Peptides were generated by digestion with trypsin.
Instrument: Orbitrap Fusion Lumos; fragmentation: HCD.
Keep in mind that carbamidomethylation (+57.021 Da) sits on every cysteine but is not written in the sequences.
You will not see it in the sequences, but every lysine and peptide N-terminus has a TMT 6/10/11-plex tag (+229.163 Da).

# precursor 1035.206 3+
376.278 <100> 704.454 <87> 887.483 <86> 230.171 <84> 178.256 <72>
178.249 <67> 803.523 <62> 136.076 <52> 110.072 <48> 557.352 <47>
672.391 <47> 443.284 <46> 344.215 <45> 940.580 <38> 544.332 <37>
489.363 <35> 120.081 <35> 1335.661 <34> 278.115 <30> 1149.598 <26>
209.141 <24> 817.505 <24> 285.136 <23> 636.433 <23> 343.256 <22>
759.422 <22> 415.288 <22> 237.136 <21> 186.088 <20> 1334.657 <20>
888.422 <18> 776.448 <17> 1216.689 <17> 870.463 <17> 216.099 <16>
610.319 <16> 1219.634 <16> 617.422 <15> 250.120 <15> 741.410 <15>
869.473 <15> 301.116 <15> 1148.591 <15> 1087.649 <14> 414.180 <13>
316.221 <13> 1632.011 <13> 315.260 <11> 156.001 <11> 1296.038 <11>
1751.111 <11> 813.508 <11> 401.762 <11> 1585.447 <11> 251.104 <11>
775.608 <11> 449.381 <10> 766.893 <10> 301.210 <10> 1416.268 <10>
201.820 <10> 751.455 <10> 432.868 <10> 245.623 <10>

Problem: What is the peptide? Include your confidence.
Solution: NVTQSQFNADYNYLEFHVSQIK, probability 0.99

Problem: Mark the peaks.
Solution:
mz,ion
376.278,y1
704.454,y4
887.483,b6
230.171,cleaved tag
803.523,y5
136.076,imm. Y
110.072,imm. H
672.391,b4
443.284,b2
344.215,b1
940.580,y6
544.332,b3
489.363,y2
120.081,imm. F
278.115,internal-YN
209.141,internal-HV-CO
285.136,internal-FH
759.422,b5
415.288,a2
237.136,internal-HV
186.088,internal-NA
1334.657,b10
1216.689,y8
870.463,b6-NH3
216.099,internal-QS
1219.634,b9
617.422,y3
250.120,internal-YN-CO
741.410,b5-H2O
869.473,b6-H2O
301.116,internal-NAD
1148.591,b8
1087.649,y7
414.180,internal-EFH
316.221,a1

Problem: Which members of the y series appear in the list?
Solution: y1, y2, y3, y4, y5, y6, y7 and y8.